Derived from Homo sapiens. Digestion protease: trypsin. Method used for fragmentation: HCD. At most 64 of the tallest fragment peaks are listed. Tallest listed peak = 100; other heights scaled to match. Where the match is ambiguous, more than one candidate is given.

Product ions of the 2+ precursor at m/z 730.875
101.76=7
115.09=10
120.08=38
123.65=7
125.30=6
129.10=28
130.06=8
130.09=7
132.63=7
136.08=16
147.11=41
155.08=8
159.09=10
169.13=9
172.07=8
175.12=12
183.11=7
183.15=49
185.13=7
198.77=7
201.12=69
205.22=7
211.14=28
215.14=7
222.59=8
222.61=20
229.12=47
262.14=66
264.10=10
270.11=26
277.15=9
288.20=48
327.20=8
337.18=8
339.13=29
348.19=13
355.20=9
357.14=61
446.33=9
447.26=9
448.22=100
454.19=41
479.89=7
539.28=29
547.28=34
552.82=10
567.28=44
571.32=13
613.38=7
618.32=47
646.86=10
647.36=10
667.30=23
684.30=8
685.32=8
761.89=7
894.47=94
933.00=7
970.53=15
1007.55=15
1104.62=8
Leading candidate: (-17.03)-QTSGPLYLAVWDK
Confidence: secure
Mods: cyclisation to pyroglutamate on the N-terminus; Formula: C69H101N15O20; Theoretical neutral mass: 1459.7347 Da; Cleavages seen: 8 of 12; Protein's organism: Homo sapiens; Order not shown by the fragments: Q1-G4, Y7-L8
Fragment assignments:
mz,ion
147.11,y1+
262.14,y2+
448.22,y3+
547.28,y4+
618.32,y5+
894.47,y7+
1007.55,y8+
357.14,b4+
454.19,b5+
567.28,b6+
129.10,y1-H2O+
130.09,y1-NH3+
339.13,b4-H2O+
539.28,a6+
155.08,int. GP
183.15,int. PL-CO
185.13,int. LA
211.14,int. PL
277.15,int. LY
348.19,int. YLA
355.20,int. SGPL
447.26,int. YLAV
136.08,Imm-Y
159.09,Imm-W